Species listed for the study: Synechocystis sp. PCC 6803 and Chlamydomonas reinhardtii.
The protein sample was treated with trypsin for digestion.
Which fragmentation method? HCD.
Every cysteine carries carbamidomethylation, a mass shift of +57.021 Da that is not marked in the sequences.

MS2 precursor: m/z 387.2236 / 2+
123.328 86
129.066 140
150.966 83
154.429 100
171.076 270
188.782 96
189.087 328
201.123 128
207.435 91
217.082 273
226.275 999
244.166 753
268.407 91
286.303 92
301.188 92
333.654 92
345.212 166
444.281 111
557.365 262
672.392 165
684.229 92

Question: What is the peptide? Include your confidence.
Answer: TDLVTPK (prob. 99%)

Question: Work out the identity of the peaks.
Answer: 244.166 y2; 189.087 a2; 217.082 b2; 557.365 y5; 345.212 y3; 672.392 y6; 201.123 VT internal; 444.281 y4